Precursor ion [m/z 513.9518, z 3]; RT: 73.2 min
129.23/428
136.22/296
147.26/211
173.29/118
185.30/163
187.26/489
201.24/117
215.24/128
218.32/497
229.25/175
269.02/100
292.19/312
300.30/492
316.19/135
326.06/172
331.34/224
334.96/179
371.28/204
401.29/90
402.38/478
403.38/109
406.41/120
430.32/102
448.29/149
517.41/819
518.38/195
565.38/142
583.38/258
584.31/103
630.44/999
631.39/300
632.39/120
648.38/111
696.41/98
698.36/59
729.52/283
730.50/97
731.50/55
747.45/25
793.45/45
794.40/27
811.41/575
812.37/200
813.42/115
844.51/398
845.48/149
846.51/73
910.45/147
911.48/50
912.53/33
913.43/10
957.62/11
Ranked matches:
#1 YKGFSIDVLDALAK - 99%
PTMs: none
Chemical formula: C72H114N16O21
Calculated monoisotopic mass: 1538.8344 Da
Intensity explained: 70%
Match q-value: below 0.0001
From protein: Glutamate receptor ionotropic, delta-1 (Grid1, Q61627)
Order not fixed by the main ion series: Y1-S5
Fragment ions: 129.23: y1-H2O; 136.22: imm. Y; 147.26: y1; 201.24: y2-NH3; 218.32: y2; 292.19: b2 or b5++; 331.34: y3; 402.38: y4; 403.38: y4 M+1; 406.41: b7++; 517.41: y5; 518.38: y5 M+1; 565.38: b5-H2O; 583.38: b5; 584.31: b5 M+1; 630.44: y6; 631.39: y6 M+1; 696.41: b6; 729.52: y7; 730.50: y7 M+1; 793.45: b7-H2O; 794.40: b7-H2O M+1; 811.41: b7; 812.37: b7 M+1; 844.51: y8; 845.48: y8 M+1; 910.45: b8; 911.48: b8 M+1; 957.62: y9

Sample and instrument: Organism of origin: Mus musculus. Experimental condition: strain: Swiss; material: brain synaptic membrane fraction; time: postnatal day 15; extract: immunoprecipitation, on-bead tryptic digest. Proteins were cut into peptides with trypsin. Mass spectrometer: Orbitrap Fusion Lumos. Fragmentation method: HCD. MS2 resolution: low (0.5 m/z tolerance).